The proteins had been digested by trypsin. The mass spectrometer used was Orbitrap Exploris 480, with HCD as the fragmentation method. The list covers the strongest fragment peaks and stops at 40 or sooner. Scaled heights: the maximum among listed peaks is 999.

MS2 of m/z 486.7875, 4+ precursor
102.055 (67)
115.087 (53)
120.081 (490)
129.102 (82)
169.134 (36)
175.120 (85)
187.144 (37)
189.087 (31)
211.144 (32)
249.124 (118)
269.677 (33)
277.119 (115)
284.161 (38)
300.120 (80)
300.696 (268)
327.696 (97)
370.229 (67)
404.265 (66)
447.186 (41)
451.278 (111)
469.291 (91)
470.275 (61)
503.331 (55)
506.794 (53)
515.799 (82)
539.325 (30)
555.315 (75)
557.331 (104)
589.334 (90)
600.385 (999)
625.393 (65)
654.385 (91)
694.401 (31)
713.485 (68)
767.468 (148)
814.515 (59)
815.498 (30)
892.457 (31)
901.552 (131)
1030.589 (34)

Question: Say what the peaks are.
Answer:
175.120 → y1 +R
404.265 → y3 +TK
503.331 → y4 +V
600.385 → y5 +P
300.696 → y5^2
814.515 → y7 +TI
901.552 → y8 +S
451.278 → y8^2
1030.589 → y9 +E
515.799 → y9^2
589.334 → y10^2 +F
694.401 → y12^2 +PL
557.331 → b5
654.385 → b6 +P
327.696 → b6^2
767.468 → b7 +L
506.794 → y9-H2O^2
539.325 → b5-H2O
189.087 → internal ST
211.144 → internal PL
249.124 → internal FE-CO
277.119 → internal FE
102.055 → imm(E)
120.081 → imm(F)

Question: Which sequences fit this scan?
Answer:
* VSKLEPLFESTIPVTKR (prob. 99%)